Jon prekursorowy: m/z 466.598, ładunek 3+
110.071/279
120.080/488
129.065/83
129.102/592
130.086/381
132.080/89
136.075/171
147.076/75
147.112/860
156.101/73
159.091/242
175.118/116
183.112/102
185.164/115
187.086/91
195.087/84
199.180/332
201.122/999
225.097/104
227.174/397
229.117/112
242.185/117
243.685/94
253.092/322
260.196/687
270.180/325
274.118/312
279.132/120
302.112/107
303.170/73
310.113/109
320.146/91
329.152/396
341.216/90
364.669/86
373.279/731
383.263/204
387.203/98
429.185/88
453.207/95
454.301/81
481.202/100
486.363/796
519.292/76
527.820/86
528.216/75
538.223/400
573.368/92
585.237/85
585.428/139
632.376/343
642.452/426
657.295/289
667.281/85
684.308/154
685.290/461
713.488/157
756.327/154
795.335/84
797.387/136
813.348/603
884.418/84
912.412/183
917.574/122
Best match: DLDHGFAGVILIK (99%)
Chemical formula: C65H104N16O18; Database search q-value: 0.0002; Source protein: F-actin-capping protein subunit beta (LOC116303685, A0A6P8IPY4); Position in protein: 135-147; Observed mass: 1396.772 Da; Specificity: one end was not made by the enzyme
Fragment matches:
imm(H) 110.071
imm(F) 120.080
AG internal 129.065
y1-H2O 129.102
y1-NH3 130.086
y1 147.112
HG internal 195.087
IL-CO internal 199.180
a2 201.122
DH-CO internal 225.097
IL internal 227.174
b2 229.117
y2-H2O 242.185
y4(2+) 243.685
DH internal 253.092
y2 260.196
GVI internal 270.180
DHG internal 310.113
AGVI internal 341.216
y3 373.279
GVIL internal 383.263
a4 453.207
b4 481.202
y4 486.363
y10(2+) 527.820
b5 538.223
y5 585.428
y6 642.452
a6 657.295
b6-H2O 667.281
b6 685.290
y7 713.488
b7 756.327
b8-H2O 795.335
b8 813.348
a9 884.418
b9 912.412
y9 917.574

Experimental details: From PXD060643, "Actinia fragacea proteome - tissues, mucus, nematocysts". The biological source of the sample is Actinia fragacea. The sample: extract: SDT buffer protein extract, trypsin digest. Digest: trypsin. The instrument was Q Exactive HF.